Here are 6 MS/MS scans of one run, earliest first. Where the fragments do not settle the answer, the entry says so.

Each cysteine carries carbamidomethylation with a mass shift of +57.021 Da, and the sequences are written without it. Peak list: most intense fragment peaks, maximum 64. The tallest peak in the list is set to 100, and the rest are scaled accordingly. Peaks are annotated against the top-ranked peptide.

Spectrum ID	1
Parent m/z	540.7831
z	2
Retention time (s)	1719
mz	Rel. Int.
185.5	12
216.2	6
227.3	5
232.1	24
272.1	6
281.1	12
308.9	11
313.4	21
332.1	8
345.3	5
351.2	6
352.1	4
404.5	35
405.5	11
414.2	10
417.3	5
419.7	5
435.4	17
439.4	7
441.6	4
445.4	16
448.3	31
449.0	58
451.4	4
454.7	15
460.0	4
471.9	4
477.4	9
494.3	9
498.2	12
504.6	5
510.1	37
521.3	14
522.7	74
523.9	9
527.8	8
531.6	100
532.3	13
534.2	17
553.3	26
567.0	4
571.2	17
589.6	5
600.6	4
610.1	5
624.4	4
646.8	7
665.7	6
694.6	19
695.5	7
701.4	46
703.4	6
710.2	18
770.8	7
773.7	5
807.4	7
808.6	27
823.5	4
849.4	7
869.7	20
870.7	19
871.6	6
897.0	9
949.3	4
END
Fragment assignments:
232.1 y2 +GR
345.3 y3 +L
553.3 y5 +HA
624.4 y6 +A
808.6 y8 +PS
404.5 y8 2+
448.3 y9 2+ +S
849.4 b9
510.1 b6-H2O
531.6 precursor-H2O 2+
Proposed peptide: ANSPSAHALGR
Estimated confidence: 98%
Not ruled out: none in contention
Neutral mass: 1079.552 Da; Peptide ends: one end was not made by the enzyme; Order taken from the database: A1-N2, P4-S5, H7-A8, G10-R11

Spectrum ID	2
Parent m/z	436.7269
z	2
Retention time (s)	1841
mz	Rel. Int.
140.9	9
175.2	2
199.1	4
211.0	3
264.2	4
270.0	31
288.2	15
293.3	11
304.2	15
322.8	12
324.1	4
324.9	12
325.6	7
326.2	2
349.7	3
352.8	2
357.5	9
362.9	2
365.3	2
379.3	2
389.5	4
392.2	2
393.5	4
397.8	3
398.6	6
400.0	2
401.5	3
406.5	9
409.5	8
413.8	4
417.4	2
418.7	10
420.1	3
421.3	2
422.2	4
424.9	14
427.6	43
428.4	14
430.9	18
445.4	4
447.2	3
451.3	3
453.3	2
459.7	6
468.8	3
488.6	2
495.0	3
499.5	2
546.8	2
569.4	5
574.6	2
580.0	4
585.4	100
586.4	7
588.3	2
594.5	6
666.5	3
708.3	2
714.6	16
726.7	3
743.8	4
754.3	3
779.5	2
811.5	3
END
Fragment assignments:
175.2 y1 +R
304.2 y2 +E
417.4 y3 +I
585.4 y5 +PA
293.3 y5 2+
714.6 y6 +E
288.2 b3 +ASE
569.4 b6 +PAI
270.0 b3-H2O
427.6 precursor-H2O 2+
586.4 y5 M+1
Proposed peptide: ASEPAIER
Estimated confidence: 99%
Not ruled out: none in contention
Neutral mass: 871.439 Da; Peptide ends: one end was not made by the enzyme; Order taken from the database: A1-S2, P4-A5

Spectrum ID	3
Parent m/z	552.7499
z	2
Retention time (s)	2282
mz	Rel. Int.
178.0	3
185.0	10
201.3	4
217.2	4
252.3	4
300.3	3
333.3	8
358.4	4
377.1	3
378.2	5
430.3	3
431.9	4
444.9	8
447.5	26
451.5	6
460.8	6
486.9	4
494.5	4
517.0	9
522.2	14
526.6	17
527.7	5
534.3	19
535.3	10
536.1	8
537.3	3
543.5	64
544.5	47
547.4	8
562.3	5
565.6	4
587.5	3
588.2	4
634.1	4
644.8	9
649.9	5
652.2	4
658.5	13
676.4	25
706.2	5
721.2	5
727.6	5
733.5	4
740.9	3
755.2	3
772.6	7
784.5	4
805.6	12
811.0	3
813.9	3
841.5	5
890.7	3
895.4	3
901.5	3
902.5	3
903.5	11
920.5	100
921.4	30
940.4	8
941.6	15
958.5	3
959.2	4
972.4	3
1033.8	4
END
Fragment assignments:
333.3 y2 +WK
447.5 y3 +N
676.4 y5 +ND
805.6 y6 +E
920.5 y7 +D
1033.8 y8 +L
300.3 b3 +ALD
543.5 b5 +EN
658.5 b6 +D
772.6 b7 +N
958.5 b8 +W
903.5 y7-NH3
526.6 b5-NH3
940.4 b8-H2O
941.6 b8-NH3
527.7 b5-NH3 M+1
921.4 y7 M+1
Proposed peptide: ALDENDNWK
Estimated confidence: 99%
Not ruled out: none in contention
Neutral mass: 1103.485 Da; Peptide ends: one end was not made by the enzyme; Order taken from the database: none

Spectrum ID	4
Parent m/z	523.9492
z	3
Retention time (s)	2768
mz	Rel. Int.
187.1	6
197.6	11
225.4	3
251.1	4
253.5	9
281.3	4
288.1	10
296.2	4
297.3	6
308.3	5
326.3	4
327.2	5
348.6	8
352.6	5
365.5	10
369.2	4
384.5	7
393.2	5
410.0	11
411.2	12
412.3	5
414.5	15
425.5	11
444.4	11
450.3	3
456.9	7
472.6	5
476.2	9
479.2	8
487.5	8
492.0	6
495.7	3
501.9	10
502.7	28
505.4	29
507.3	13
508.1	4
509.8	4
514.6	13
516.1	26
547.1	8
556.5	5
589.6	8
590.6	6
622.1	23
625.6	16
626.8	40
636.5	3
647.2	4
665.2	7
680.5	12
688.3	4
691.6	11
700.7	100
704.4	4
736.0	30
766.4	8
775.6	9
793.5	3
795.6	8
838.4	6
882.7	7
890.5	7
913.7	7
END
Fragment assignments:
476.2 y4
589.6 y5 +L
704.4 y6 +D
775.6 y7 +A
547.1 y10 2+ +M(ox)VA
665.2 y12 2+ +VH
700.7 y13 2+ +A
736.0 y14 2+ +A
625.6 b6
795.6 b8 +VA
691.6 y13-H2O 2+
Proposed peptide: VAAVHM(ox)VAADLETVK
Estimated confidence: 98%
Not ruled out: none in contention
Neutral mass: 1568.826 Da; Peptide ends: one end was not made by the enzyme; Order taken from the database: V4-H5, V7-A8, E12-K15

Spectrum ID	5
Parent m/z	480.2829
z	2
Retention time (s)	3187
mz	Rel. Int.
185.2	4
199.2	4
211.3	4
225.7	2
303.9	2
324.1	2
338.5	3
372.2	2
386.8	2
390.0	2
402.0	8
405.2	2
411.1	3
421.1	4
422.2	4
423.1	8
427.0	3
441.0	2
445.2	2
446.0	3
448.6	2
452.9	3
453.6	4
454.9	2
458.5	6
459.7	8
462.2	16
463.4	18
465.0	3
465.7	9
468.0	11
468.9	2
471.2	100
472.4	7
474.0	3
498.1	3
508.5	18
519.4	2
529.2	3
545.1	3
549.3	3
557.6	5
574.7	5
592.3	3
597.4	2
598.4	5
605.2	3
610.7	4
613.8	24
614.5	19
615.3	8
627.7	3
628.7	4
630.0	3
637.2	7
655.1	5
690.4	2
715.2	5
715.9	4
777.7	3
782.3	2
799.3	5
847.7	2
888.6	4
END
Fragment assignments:
324.1 b3 +LLP
423.1 b4 +V
799.3 b8
372.2 y5-H2O
199.2 a2
471.2 precursor-H2O 2+
Proposed peptide: LLPVFGTAAA
Estimated confidence: 45%
Not ruled out: none in contention
Neutral mass: 958.551 Da

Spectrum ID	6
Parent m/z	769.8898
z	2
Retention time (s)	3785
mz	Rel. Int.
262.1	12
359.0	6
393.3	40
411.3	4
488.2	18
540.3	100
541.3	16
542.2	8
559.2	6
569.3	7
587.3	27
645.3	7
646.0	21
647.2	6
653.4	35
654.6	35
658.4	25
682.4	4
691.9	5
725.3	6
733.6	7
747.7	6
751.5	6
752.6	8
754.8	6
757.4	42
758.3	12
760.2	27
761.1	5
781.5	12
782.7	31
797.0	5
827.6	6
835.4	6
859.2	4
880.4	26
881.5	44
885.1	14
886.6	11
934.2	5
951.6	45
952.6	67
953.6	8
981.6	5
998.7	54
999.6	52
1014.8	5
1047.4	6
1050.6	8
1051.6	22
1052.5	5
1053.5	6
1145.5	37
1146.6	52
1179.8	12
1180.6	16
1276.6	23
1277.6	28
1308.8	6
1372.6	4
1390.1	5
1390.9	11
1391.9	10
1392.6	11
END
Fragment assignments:
262.1 y2 +DK
393.3 y3 +M
540.3 y4 +F
653.4 y5 +L
782.7 y6 +Q(deam)
881.5 y7 +V
952.6 y8 +A
1051.6 y9 +V
1180.6 y10 +E
1308.8 y11 +Q
488.2 b4
587.3 b5 +V
658.4 b6 +A
757.4 b7 +V
886.6 b8 +Q(deam)
1146.6 b10 +LF
1277.6 b11 +M
1392.6 b12 +D
646.0 y11-H2O 2+
569.3 b5-H2O
981.6 b9-H2O
541.3 y4 M+1
758.3 b7 M+1
953.6 y8 M+1
1052.5 y9 M+1
Proposed peptide: MVQEVAVQ(deam)LFMDK
Estimated confidence: 80%
Not ruled out: MVQEVAVQLFMDK as its M+1 isotope, probability 5%
The extra dalton could be deamidation or an isotope peak.
Neutral mass: 1537.765 Da

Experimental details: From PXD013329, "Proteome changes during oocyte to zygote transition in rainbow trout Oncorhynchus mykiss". The origin of the sample is Oncorhynchus mykiss. The sample: material: egg; extract: 1% SDS lysate, in-gel trypsin digest. Proteins were proteolysed with trypsin. Spectra were recorded on LTQ Orbitrap Elite using CID fragmentation. The fragment scans are low resolution (about ±0.5 m/z).